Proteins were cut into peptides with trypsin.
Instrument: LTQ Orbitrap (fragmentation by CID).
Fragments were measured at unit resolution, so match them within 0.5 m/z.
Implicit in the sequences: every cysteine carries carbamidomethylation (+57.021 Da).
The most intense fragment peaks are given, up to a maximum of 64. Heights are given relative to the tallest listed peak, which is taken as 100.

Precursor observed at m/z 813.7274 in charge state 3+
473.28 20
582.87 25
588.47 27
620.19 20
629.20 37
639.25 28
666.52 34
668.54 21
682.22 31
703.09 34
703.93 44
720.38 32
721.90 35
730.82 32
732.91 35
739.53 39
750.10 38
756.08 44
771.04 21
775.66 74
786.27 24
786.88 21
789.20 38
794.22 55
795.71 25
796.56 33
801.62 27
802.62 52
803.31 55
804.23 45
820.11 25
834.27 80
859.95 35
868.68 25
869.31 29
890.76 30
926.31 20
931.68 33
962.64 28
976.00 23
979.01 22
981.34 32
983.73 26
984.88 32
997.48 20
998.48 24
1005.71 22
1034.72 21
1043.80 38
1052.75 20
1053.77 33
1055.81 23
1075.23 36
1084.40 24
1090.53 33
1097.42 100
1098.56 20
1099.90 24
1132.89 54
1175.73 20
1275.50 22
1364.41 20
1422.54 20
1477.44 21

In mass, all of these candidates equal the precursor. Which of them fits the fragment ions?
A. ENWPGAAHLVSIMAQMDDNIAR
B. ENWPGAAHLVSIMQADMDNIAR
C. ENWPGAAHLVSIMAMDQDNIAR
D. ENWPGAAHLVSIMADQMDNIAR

Result: A, ENWPGAAHLVSIMAQMDDNIAR.

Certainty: very high
Fragment assignments: y4 473.28, y6 703.09, y7 834.27, y10^2 582.87, y11^2 639.25, y12 1364.41, y14^2 789.20, y19^2 1005.71, b10 1075.23, b12 1275.50, b13^2 703.93, b14 1477.44, b14^2 739.53, b15^2 803.31, b16^2 869.31, b17^2 926.31, b18^2 983.73, b20^2 1097.42, b21^2 1132.89